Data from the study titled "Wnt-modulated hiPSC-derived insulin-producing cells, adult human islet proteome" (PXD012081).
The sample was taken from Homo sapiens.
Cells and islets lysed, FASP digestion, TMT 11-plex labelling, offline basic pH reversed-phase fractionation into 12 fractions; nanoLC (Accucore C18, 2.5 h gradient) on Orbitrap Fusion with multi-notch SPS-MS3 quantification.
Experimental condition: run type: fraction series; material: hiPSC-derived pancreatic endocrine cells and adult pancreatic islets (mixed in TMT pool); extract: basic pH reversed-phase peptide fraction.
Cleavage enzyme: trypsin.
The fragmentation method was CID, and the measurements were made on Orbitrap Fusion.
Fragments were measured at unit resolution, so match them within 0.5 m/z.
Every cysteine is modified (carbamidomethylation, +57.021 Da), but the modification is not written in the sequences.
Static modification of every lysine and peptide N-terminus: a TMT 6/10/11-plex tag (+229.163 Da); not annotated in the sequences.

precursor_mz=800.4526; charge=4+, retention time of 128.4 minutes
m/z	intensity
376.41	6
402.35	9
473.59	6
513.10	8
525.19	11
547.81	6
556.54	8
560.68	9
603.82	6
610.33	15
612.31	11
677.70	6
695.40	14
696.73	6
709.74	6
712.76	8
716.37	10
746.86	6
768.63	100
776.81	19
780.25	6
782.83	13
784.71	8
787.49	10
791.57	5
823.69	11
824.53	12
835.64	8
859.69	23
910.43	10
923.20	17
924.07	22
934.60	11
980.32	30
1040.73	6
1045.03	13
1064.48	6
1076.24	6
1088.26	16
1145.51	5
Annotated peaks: 376.41: y1 +K, 859.69: y12^2, 980.32: y14^2 +IQ, 1045.03: y15^2 +E, 1088.26: y16^2 +S, 1145.51: y17^2 +N, 835.64: y19^3 +TN, 402.35: b2 +TA, 695.40: b5 +PPV, 910.43: b7 +TN, 776.81: b13^2, 934.60: b16^2 +SEV, 1040.73: b18^2 +LV, 1076.24: b19^2 +A
Peptide: TAPPVTNNSEIQASEVLVAADKEK (prob. 0.99)
Modified residues: only the fixed ones
Monoisotopic mass: 3197.7752 Da
Error: +1.9 ppm
Backbone bonds with an ion: 12 of 23
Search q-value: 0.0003
Protein: Msx2-interacting protein (SPEN, Q96T58)
Residues: 2586-2609
Taxon: Homo sapiens
Order not fixed by the main ion series: T1-A2, P3-V5, T6-N7, I11-Q12, S14-V16, L17-V18, A20-E23